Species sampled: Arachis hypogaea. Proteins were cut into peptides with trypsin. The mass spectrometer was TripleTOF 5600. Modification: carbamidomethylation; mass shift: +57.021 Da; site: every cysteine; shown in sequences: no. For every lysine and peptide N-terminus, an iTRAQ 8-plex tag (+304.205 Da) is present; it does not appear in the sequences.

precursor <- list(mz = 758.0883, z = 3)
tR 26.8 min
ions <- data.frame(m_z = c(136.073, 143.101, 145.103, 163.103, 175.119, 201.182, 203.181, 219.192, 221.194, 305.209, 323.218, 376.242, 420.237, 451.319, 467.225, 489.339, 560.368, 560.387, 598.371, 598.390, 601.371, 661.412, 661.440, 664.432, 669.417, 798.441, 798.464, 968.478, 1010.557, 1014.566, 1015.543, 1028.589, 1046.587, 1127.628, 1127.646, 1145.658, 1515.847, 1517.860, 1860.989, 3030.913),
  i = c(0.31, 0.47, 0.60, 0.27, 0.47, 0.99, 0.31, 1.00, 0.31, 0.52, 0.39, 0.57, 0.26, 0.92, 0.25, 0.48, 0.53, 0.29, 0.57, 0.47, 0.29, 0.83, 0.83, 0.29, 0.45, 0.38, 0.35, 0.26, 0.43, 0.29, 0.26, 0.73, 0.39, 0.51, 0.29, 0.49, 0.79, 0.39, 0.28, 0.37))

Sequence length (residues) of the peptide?
Length: 16 residues.

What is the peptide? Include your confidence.
AIATPNSSVLSEEAFK (0.99)

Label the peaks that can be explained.
451.319 = y1, 489.339 = b2, 560.368 = b3, 598.390 = y2, 661.412 = b4, 669.417 = y3, 798.464 = y4, 1046.587 = b8, 1127.628 = y7, 1145.658 = b9

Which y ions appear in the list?
y1, y2, y3, y4 and y7.

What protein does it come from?
RNA helicase (Ahy_A06g027246, A0A445CN09), residues 74 to 89; number of other genes with the same peptide: 1.

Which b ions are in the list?
b2, b3, b4, b8 and b9.

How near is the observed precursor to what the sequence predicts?
The computed m/z is 758.0930; the error is therefore -6.2 ppm.